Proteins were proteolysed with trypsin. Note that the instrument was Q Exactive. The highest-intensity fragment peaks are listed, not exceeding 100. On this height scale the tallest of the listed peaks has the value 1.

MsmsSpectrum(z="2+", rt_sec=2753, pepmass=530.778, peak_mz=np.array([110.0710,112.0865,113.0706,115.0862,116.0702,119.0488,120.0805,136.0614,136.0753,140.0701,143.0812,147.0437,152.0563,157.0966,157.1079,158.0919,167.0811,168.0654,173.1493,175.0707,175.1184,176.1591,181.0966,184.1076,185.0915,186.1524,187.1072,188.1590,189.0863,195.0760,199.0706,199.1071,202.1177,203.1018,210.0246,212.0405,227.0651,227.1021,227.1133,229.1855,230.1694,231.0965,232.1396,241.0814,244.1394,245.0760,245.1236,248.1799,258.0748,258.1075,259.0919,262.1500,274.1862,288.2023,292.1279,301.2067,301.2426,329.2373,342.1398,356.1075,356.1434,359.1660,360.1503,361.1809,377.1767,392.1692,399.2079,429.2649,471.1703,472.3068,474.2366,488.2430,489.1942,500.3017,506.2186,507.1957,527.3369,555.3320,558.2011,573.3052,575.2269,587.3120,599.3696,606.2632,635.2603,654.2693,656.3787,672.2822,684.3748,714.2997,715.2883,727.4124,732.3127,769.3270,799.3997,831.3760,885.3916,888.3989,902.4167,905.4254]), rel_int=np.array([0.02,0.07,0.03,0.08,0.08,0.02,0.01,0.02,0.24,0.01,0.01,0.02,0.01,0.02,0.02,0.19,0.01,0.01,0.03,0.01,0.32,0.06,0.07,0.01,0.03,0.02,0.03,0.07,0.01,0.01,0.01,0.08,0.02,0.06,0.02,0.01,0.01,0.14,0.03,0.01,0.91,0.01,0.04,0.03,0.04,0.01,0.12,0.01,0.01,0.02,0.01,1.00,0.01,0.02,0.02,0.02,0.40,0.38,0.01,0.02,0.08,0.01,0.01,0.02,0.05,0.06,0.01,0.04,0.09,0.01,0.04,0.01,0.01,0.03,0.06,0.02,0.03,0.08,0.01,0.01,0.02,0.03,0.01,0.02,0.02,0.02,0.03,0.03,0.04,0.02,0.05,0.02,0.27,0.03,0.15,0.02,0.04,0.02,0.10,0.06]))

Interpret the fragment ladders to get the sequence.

Taking the precursor at m/z 530.778 with its charge of 2+, we get a neutral mass of 1059.541 Da.

The y series is read from the C-terminus and starts from water plus a proton (19.018):
y1 175.1184: +156.1006 = R
y2 262.1500: +87.0316 = S
y3 377.1767: +115.0267 = D
y4 506.2186: +129.0419 = E
y5 635.2603: +129.0417 = E
y6 732.3127: +97.0524 = P
Going from the last y ion to the whole peptide (MH+): 328.24 = V with the terminal +229.16

b series | from N-terminus | start H+ (1.007):
b1 329.2373: +328.2300 = V with the terminal +229.16
b3 555.3320: +226.0947 = perhaps E + P (order unknown)
b4 684.3748: +129.0428 = E
b5 799.3997: +115.0249 = D
MH+ - H2O - last b ion: 243.14 = perhaps R + S (order unknown)

The spectrum matches (tmt)-VPEEDSR, whose calculated mass is 1059.540 Da.

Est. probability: 0.99
Identified fragments:
m/z 112.0865: Imm-R-NH3
m/z 157.1079: y1-H2O
m/z 158.0919: y1-NH3
m/z 175.1184: y1
m/z 199.1071: internal PE-CO
m/z 227.0651: internal ED-H2O
m/z 227.1021: internal PE
m/z 230.1694: cleaved tag
m/z 231.0965: internal EE-CO
m/z 241.0814: internal EE-H2O
m/z 244.1394: y2-H2O
m/z 245.0760: internal ED
m/z 245.1236: y2-NH3
m/z 259.0919: internal EE
m/z 262.1500: y2
m/z 301.2426: a1
m/z 329.2373: b1
m/z 356.1434: internal PEE
m/z 359.1660: y3-H2O
m/z 360.1503: y3-NH3
m/z 377.1767: y3
m/z 471.1703: internal PEED
m/z 489.1942: y4-NH3
m/z 506.2186: y4
m/z 527.3369: a3
m/z 555.3320: b3
m/z 558.2011: internal PEEDS
m/z 635.2603: y5
m/z 656.3787: a4
m/z 684.3748: b4
m/z 714.2997: y6-H2O
m/z 715.2883: y6-NH3
m/z 732.3127: y6
m/z 799.3997: b5